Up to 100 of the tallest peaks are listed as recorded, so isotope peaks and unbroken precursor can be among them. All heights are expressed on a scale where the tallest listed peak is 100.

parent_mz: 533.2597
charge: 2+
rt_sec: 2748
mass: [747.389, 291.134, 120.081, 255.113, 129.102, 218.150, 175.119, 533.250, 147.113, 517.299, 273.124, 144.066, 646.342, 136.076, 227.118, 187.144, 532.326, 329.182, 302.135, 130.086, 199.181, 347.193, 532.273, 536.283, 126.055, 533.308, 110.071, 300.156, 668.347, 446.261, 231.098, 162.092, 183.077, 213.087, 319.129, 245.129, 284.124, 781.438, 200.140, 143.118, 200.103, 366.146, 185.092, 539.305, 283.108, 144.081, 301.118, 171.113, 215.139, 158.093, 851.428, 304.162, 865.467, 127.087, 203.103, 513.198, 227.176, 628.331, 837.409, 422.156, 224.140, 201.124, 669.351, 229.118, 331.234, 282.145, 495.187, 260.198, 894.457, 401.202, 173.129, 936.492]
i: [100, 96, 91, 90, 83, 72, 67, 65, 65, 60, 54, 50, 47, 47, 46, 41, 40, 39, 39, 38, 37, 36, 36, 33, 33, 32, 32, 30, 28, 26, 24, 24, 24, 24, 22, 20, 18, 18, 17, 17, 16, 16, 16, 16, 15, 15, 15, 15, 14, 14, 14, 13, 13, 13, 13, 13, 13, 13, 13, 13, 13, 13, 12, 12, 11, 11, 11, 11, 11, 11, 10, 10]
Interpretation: [Acetyl]-EFTEAVEAK
Reliability: confident, 99%
Elemental formula: C47H72N10O18
Monoisotopic mass: 1064.5026 Da
Share of listed intensity explained: 46%
Backbone bonds with an ion: 8 of 8
Protein match: Prohibitin 1 (PHB1, P35232)
Protein's organism: Homo sapiens
Measured neutral mass: 1064.505 Da
Residues whose order the peaks leave open: none
Identified fragments: 747.389 is y7, 291.134 is a2, 120.081 is F immonium, 129.102 is y1-H2O, 218.150 is y2, 147.113 is y1, 517.299 is y5, 144.066 is a1, 646.342 is y6, 329.182 is y3-H2O, 302.135 is internal TEA, 130.086 is y1-NH3, 347.193 is y3, 300.156 is internal EAV, 446.261 is y4, 319.129 is b2, 284.124 is internal TEA-H2O, 200.140 is y2-H2O, 301.118 is b2-H2O, 628.331 is y6-H2O, 201.124 is y2-NH3, 282.145 is internal EAV-H2O, 894.457 is y8, 401.202 is internal TEAV

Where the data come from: Organism of origin: Homo sapiens. Sample details: clinical group: histologically normal; time: adult; material: frontal cortex; extract: SDS-PAGE gel protein fractionation; method: gel fractionation, LTQ Orbitrap Elite; fraction: 19. Digestion protease: trypsin. Fragmentation | HCD.